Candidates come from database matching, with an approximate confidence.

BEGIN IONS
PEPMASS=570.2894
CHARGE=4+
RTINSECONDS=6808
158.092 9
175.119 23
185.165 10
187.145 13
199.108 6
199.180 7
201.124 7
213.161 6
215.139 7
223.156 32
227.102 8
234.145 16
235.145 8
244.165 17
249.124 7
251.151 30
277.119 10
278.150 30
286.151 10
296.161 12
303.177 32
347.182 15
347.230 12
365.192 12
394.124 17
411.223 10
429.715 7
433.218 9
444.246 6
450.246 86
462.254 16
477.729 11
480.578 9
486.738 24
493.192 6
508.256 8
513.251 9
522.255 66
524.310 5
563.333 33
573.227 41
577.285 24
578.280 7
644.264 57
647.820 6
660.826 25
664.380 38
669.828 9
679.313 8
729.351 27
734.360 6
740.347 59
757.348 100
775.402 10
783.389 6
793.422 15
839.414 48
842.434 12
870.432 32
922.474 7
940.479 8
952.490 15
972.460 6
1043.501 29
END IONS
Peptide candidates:
  HINPTGHTNAPPTFETLFGAR (99%)
Modifications: none | Elemental formula: C102H152N30O30 | Calculated mass: 2277.1291 Da | Cleavages seen: 12 of 20 | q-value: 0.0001 | Protein: Cuticle collagen 19 (col-19, P18835) | Protein positions: 59-79 | Order not fixed by the main ion series: H1-I2, P4-T8, P11-T13, G19-A20
Fragment annotation:
ion	m/z
y1-NH3	158.092
y1	175.119
internal TL-CO	187.145
internal PT	199.108
internal TL	215.139
a2	223.156
internal TF	249.124
b2	251.151
internal FE	277.119
internal PPT-H2O	278.150
y3-NH3	286.151
internal PPT	296.161
y3	303.177
b3-H2O	347.182
b3	365.192
b8++	429.715
y4-NH3	433.218
y4	450.246
b9-H2O++	477.729
b9++	486.738
b10-H2O++	513.251
b10++	522.255
y5	563.333
b13-H2O++	660.826
y6	664.380
b13++	669.828
b14-H2O++	734.360
b7-NH3	740.347
y7-H2O	775.402
y7	793.422
y8-H2O	922.474
y8	940.479
b9	972.460
b10	1043.501

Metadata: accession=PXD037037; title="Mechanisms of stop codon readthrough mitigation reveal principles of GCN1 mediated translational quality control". Species listed for the study: Caenorhabditis elegans and Homo sapiens. Worm lysates were used for GFP-Trap or UV-crosslinked biotinylated-probe mRNA pull-down. Bound proteins were digested on-bead with the iST kit (trypsin) and measured label-free on a Q Exactive HF. Digestion: trypsin. Acquisition: HCD on Q Exactive HF.